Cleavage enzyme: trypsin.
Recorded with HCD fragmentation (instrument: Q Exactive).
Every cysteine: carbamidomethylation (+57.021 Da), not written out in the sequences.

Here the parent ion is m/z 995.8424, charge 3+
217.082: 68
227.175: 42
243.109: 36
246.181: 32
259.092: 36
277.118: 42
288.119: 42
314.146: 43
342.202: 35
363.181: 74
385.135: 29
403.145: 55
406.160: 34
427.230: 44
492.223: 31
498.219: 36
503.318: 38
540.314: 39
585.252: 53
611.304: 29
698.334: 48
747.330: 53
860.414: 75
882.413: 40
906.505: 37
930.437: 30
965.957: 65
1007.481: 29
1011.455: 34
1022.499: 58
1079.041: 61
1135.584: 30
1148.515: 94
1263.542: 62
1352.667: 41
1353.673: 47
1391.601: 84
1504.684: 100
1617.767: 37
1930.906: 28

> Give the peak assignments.
m/z 363.181: y3+
m/z 492.223: y4+
m/z 882.413: y7+
m/z 1011.455: y8+
m/z 1148.515: y9+
m/z 1263.542: y10+
m/z 1391.601: y11+
m/z 1504.684: y12+
m/z 1617.767: y13+
m/z 930.437: y15++
m/z 1930.906: y16+
m/z 965.957: y16++
m/z 1022.499: y17++
m/z 1079.041: y18++
m/z 1135.584: y19++
m/z 585.252: b6-H2O+
m/z 698.334: b7-H2O+
m/z 217.082: SE internal
m/z 227.175: LL internal
m/z 243.109: NQ internal
m/z 288.119: SEA internal
m/z 314.146: ANQ internal
m/z 342.202: DLL internal
m/z 403.145: SEAD internal
m/z 427.230: IANQ internal

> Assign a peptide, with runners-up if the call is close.
SISEADLLLIANQIIQDHENYLEGMR (confidence 99%)

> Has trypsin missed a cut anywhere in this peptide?
Zero missed sites.

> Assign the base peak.
m/z 1504.684 is due to y12+, that is, the last 12 residues (IQDHENYLEGMR), charge 1+.

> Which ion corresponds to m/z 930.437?
m/z 930.437 is identified as y15++, representing the last 15 residues (NQIIQDHENYLEGMR), charge 2+.

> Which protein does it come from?
Protein YciN (VSAL_I1162, B6EJI4), residues 6 to 31.